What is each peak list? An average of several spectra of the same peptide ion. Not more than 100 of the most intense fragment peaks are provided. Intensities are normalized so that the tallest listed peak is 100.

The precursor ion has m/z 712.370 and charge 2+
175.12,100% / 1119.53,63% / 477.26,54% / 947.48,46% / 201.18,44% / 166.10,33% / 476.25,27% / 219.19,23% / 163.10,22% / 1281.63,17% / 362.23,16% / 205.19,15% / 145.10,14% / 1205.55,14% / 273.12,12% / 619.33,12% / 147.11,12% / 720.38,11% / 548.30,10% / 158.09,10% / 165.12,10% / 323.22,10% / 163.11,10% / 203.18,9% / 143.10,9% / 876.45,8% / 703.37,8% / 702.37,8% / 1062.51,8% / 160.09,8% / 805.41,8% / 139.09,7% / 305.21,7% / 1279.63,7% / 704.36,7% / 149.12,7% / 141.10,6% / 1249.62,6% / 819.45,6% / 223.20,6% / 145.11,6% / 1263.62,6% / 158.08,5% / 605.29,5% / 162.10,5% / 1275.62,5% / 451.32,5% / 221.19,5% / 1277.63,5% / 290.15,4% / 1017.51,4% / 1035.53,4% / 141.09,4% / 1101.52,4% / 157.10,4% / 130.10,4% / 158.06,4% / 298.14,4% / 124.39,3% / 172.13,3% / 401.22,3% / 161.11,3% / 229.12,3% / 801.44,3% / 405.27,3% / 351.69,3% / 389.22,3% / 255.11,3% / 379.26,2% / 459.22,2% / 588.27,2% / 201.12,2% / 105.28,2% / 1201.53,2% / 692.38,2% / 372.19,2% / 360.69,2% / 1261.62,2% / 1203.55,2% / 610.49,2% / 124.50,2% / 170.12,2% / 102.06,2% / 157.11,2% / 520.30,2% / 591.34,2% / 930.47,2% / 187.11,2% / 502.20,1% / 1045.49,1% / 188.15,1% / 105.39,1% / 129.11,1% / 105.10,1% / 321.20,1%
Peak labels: y1 175.12 | b2 477.26 | y9 947.48 | y4 476.25 | b1 362.23 | y2-17 273.12 | b4 619.33 | b5 720.38 | b3 548.30 | y1-17 158.09 | y8 876.45 | p-18^2 703.37 | b5-18 702.37 | y10 1062.51 | y7 805.41 | cleaved tag 305.21 | y6 704.36 | b10 1249.62 | b6 819.45 | y5 605.29 | y2 290.15 | b8-18 1017.51 | b8 1035.53 | internal VE 229.12 | b6-18 801.44 | y3 389.22 | y4-17 459.22 | y5-17 588.27 | internal TV 201.12 | a5 692.38 | y3-17 372.19 | E immonium 102.06 | y1-18 157.11 | a3 520.30 | a4 591.34 | internal SV 187.11 | y10-17 1045.49 | R immonium 129.11
Assignment: [iTRAQ8plex]-GDAATVESVDR
Estimated probability: 0.99
Mods: an iTRAQ 8-plex tag on the N-terminus
Monoisotopic mass: 1422.7257 Da
From protein: Hydrogenase-1 large chain (hyaB, P0ACD8)
Protein's organism: Escherichia coli
Residues the ladder does not order: none

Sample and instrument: The sample was prepared from Escherichia coli. Frag. method: HCD.